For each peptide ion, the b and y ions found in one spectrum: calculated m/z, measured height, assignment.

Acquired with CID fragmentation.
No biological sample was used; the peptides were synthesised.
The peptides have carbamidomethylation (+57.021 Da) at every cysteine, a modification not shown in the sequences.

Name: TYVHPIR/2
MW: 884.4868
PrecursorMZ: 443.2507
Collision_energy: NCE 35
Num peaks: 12
175.119 5 y1
261.661 22 y4++
265.118 50 b2
288.203 2 y2
311.195 51 y5++
364.187 11 b3
385.256 100 y3
392.727 12 y6++
501.246 27 b4
522.315 82 y4
621.383 63 y5
711.382 3 b6

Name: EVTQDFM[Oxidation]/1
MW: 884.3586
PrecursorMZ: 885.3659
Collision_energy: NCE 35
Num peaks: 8
313.122 15 y2
428.149 24 y3
458.225 7 b4
556.207 33 y4
573.251 22 b5
657.255 100 y5
720.320 59 b6
756.323 2 y6

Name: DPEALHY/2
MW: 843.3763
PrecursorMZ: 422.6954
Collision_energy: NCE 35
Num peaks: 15
182.081 22 y1
213.087 46 b2
252.134 2 y4++
316.656 4 y5++
319.140 43 y2
332.158 21 b6++
342.130 57 b3
365.182 96 y6++
413.167 62 b4
432.224 52 y3
503.261 100 y4
526.251 15 b5
632.304 91 y5
663.310 28 b6
729.357 2 y6